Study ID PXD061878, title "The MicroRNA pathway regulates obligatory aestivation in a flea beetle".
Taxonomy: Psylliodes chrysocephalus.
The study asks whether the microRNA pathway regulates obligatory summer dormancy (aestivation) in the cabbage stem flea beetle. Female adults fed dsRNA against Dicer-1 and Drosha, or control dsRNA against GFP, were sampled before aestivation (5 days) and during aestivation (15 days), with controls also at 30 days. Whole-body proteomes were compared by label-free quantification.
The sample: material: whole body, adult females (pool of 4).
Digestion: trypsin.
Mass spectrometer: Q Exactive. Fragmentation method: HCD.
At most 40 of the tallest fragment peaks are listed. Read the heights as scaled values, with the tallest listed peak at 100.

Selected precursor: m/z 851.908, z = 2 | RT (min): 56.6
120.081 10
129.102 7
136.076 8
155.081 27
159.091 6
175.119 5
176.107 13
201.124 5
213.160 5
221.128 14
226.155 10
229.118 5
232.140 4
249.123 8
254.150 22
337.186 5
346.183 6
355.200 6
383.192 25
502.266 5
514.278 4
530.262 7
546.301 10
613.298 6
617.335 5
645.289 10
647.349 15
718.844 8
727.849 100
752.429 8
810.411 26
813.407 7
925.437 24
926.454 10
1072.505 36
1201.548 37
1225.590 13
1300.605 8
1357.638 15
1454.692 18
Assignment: FTPGVEFDYTSLNGR
Confidence in the match: 99%
Could also be: n/a
Elemental formula: C77H111N19O25; Calculated mass: 1701.7999 Da; Intensity explained: 83%; Backbone bonds with an ion: 11 of 14; Taxon: Psylliodes chrysocephalus; Order taken from the database: F1-T2, P3-G4, S11-L12
Ion assignments:
120.081 10 immonium F
129.102 7 ?
136.076 8 immonium Y
155.081 27 int(PG)
159.091 6 ?
175.119 5 y1+
176.107 13 ?
201.124 5 int(SL)
213.160 5 ?
221.128 14 a2+
226.155 10 ?
229.118 5 int(VE)
232.140 4 y2+
249.123 8 b2+
254.150 22 int(PGV)
337.186 5 ?
346.183 6 ?
355.200 6 int(TPGV)
383.192 25 int(PGVE)
502.266 5 b5+
514.278 4 ?
530.262 7 int(PGVEF)
546.301 10 y5+
613.298 6 b6-H2O+
617.335 5 ?
645.289 10 int(PGVEFD)
647.349 15 y6+
718.844 8 y13-H2O++
727.849 100 y13++
752.429 8 ?
810.411 26 y7+
813.407 7 ?
925.437 24 y8+
926.454 10 ?
1072.505 36 y9+
1201.548 37 y10+
1225.590 13 ?
1300.605 8 y11+
1357.638 15 b12+
1454.692 18 y13+